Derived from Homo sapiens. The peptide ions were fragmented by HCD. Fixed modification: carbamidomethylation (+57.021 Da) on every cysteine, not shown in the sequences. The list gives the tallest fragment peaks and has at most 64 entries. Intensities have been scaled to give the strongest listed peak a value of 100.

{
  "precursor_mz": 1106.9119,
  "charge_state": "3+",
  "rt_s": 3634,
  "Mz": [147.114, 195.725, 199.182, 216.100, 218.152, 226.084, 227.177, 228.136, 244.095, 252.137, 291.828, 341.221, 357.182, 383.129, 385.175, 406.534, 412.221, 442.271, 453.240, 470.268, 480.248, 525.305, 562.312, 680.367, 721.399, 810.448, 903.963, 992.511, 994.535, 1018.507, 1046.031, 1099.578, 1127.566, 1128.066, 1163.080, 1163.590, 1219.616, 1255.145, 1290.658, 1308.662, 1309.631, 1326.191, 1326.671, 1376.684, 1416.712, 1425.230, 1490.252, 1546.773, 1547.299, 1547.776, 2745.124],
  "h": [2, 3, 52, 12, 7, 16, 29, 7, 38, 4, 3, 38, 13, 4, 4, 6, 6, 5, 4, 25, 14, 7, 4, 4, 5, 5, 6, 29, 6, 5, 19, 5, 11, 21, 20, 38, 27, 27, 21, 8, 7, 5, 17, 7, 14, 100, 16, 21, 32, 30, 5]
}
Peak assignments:
m/z 1046.031: y20^2
m/z 1127.566: y21^2 +Y
m/z 1163.080: y22^2 +A
m/z 1219.616: y23^2 +I
m/z 1255.145: y24^2 +A
m/z 1290.658: y25^2 +A
m/z 1326.191: y26^2 +A
m/z 1376.684: y27^2 +T
m/z 1425.230: y28^2 +P
m/z 1546.773: y30^2 +NE
m/z 227.177: b2 +II
m/z 341.221: b3 +N
m/z 470.268: b4 +E
m/z 810.448: b8
m/z 994.535: b10 +AI
m/z 1416.712: y28-NH3^2
m/z 453.240: b4-NH3
m/z 721.399: b7-H2O
m/z 199.182: a2
m/z 1128.066: y21^2 13C
m/z 1163.590: y22^2 13C
Candidate: IINEPTAAAIAYGLDKKGCAGGEKNVLIFDLG, high, 90%
Calculated monoisotopic mass: 3317.7330 Da | Precursor error: -5.7 ppm | Explained intensity: 61% | Cleavages seen: 11 of 31 | Precursor neutral mass: 3317.714 Da